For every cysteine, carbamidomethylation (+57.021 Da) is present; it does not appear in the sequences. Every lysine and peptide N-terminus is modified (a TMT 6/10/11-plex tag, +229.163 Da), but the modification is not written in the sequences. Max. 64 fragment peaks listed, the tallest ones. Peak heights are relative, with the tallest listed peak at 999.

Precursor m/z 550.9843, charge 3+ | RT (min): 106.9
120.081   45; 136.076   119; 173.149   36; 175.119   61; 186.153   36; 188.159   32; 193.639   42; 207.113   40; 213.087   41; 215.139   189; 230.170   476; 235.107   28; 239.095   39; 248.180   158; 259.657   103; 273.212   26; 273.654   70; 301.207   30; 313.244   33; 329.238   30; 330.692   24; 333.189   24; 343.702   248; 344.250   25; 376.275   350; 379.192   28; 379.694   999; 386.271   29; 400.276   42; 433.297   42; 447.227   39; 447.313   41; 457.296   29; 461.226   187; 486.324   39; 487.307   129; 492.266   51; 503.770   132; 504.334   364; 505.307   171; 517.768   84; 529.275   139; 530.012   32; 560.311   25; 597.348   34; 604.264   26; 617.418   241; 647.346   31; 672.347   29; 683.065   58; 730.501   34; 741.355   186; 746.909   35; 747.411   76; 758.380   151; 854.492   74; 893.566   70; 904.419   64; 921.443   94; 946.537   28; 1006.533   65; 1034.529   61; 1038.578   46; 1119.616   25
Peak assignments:
| m/z | ion |
|---|---|
| 376.275 | y1 |
| 504.334 | y2 |
| 617.418 | y3 |
| 730.501 | y4 |
| 893.566 | y5 |
| 386.271 | b1 |
| 193.639 | b1²⁺ |
| 273.654 | b2²⁺ |
| 758.380 | b4 |
| 379.694 | b4²⁺ |
| 921.443 | b5 |
| 461.226 | b5²⁺ |
| 1034.529 | b6 |
| 517.768 | b6²⁺ |
| 486.324 | y2-H2O |
| 487.307 | y2-NH3 |
| 529.275 | b2-NH3 |
| 741.355 | b4-NH3 |
| 904.419 | b5-NH3 |
| 1006.533 | a6 |
| 213.087 | internal PD |
| 136.076 | Y immonium |
| 230.170 | intact tag |
Leading candidate: RCPDYIIQK (confidence 99%)
PTMs: only the fixed ones
Chemical formula: C68[13C]8H125N17[15N]2O19S
Monoisotopic mass: 1649.9329 Da
Error: -1.1 ppm
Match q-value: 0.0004
Source protein: Receptor-type tyrosine-protein phosphatase C (PTPRC, P08575)
Taxon: Homo sapiens
Neutral mass: 1649.931 Da
Stretches of unproven order: P3-D4

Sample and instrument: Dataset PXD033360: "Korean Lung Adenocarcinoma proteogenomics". Sample source (organism): Homo sapiens. Proteins were proteolysed with trypsin. MS/MS on Q Exactive, fragmentation by HCD.